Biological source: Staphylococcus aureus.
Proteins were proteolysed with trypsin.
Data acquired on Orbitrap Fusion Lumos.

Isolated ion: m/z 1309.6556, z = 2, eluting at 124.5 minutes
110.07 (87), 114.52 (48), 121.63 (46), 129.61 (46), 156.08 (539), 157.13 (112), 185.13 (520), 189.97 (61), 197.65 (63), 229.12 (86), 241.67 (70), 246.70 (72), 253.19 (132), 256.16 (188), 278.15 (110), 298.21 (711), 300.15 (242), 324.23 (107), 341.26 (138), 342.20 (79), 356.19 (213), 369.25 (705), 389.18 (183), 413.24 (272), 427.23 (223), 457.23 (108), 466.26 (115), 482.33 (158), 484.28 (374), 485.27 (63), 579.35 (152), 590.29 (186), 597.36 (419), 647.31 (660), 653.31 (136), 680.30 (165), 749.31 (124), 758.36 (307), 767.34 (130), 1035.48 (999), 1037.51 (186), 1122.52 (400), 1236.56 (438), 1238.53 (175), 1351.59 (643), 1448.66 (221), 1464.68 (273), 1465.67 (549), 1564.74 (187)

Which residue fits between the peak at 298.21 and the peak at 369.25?
Here the gap is 71.04, a match for alanine (A) with its residue mass of 71.04.

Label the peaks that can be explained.
156.08 -> y1 | 356.19 -> y3 | 427.23 -> y4 | 590.29 -> y5 | 647.31 -> y6 | 1035.48 -> y9 | 1122.52 -> y10 | 1236.56 -> y11 | 1351.59 -> y12 | 1464.68 -> y13 | 185.13 -> b2 | 298.21 -> b3 | 369.25 -> b4 | 482.33 -> b5 | 597.36 -> b6 | 579.35 -> b6-H2O | 157.13 -> a2 | 341.26 -> a4 | 229.12 -> int LD | 256.16 -> int AIA | 300.15 -> int ALD | 342.20 -> int LDL | 389.18 -> int PYQ | 413.24 -> int IALD | 680.30 -> int PYQGYA | 110.07 -> imm(H)

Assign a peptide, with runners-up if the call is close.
{"LAIALDLDETVLDNSPYQGYASIH": "99%"}

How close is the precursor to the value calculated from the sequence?
The computed m/z is 1309.6529; the error is therefore +2.1 ppm.

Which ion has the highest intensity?
The ion y9 gives the peak at m/z 1035.48; it corresponds to the last 9 residues (PYQGYASIH), charge 1+.